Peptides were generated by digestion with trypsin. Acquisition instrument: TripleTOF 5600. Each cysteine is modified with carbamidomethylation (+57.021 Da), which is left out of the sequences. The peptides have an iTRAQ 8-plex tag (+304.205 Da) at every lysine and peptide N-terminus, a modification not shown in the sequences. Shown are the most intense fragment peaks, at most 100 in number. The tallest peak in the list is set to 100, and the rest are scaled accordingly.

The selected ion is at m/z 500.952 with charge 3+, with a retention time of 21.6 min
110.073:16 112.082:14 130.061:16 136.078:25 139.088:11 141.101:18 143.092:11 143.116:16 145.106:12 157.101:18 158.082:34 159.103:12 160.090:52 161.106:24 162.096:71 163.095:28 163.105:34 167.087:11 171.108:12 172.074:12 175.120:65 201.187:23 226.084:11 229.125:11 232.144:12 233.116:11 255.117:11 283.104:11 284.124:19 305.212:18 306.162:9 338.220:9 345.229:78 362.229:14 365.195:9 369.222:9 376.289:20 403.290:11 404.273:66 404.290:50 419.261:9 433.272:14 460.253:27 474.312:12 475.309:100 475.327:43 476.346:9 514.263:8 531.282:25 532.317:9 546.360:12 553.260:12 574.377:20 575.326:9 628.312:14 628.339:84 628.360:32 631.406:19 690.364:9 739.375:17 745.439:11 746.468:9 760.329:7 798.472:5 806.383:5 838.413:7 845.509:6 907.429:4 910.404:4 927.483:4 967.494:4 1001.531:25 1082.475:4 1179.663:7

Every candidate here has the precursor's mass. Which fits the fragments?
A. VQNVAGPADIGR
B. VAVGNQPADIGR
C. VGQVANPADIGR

The answer is B, VAVGNQPADIGR. How many b and y ions does each candidate match? 8 for A, 11 for B and 7 for C.

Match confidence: high
Ions assigned:
175.120 → y1
232.144 → y2
345.229 → y3
460.253 → y4
531.282 → y5
628.339 → y6
404.273 → b1
475.327 → b2
574.377 → b3
631.406 → b4
745.439 → b5
514.263 → y5-17
306.162 → y6-17^2
739.375 → y7-17
376.289 → a1
284.124 → int PAD
305.212 → tag ion